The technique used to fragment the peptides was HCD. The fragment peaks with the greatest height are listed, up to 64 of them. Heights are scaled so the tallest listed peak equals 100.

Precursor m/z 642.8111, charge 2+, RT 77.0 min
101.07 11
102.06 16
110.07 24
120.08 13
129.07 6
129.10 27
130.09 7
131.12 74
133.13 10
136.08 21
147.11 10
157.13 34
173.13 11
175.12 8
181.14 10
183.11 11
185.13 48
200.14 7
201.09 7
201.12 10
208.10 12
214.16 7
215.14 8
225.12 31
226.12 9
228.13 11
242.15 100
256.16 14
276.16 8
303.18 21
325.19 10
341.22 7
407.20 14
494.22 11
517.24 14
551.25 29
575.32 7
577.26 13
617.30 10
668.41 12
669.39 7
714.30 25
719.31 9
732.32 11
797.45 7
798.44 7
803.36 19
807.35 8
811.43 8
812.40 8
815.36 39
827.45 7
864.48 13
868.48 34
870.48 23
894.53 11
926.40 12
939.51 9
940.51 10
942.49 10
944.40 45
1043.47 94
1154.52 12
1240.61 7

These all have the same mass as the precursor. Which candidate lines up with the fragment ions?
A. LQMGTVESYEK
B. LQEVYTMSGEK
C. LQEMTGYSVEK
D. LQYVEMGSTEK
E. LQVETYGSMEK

Choice E (LQVETYGSMEK).

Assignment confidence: very strong, 99%
Fragment matches: b2+ at 242.15 | y9+ at 1043.47 | y8+ at 944.40 | y7+ at 815.36 | b2-NH3+ at 225.12 | y5+ at 551.25 | y1-H2O+ at 129.10 | y6+ at 714.30 | imm Y at 136.08 | imm E at 102.06 | y3+ at 407.20 | y10-H2O++ at 577.26 | y8-H2O+ at 926.40 | y4+ at 494.22 | imm Q at 101.07 | internal QV at 228.13 | y1+ at 147.11 | y2+ at 276.16 | b3+ at 341.22 | internal QV-CO at 200.14 | a2+ at 214.16 | y1-NH3+ at 130.09